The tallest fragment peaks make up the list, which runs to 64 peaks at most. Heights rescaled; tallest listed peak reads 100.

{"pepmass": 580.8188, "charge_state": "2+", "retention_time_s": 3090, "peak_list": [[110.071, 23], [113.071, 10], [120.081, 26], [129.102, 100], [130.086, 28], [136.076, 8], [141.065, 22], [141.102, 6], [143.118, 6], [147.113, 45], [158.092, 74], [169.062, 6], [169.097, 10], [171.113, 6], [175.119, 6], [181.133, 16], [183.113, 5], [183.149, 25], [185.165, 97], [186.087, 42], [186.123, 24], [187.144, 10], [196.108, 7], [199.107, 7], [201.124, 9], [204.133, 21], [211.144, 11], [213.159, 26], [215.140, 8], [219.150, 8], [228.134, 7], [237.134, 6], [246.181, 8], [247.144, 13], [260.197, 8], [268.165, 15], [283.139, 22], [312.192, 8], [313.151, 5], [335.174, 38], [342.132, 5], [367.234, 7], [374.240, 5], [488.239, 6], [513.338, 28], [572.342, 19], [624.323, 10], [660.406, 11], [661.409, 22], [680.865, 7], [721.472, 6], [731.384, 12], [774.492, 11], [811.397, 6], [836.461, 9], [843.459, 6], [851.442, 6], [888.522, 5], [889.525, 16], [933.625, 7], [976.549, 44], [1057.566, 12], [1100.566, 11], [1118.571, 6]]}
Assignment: NASDLFPAVVK
How sure: 99%
Molecular formula: C53H85N13O16; Theoretical neutral mass: 1159.6237 Da; Error: -0.6 ppm; Matched intensity: 36%; Cleavages seen: 6 of 10; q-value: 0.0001; Precursor neutral mass: 1159.623 Da
Peak labels: 129.102 is y1-H2O, 158.092 is a2, 147.113 is y1, 186.087 is b2, 513.338 is y5, 130.086 is y1-NH3, 120.081 is F immonium, 268.165 is internal PAV, 660.406 is y6, 246.181 is y2, 367.234 is internal PAVV, 169.062 is b2-NH3, 888.522 is y8

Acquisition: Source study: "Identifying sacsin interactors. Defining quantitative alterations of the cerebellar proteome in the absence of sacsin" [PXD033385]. Species listed for the study: Homo sapiens and Mus musculus. The sample: strain: C57BL/6; material: cerebellum; genotype: wild type; extract: whole tissue lysate (8 M urea); method: Orbitrap Exploris 480. Protein digestion was performed with trypsin. Frag. method: HCD.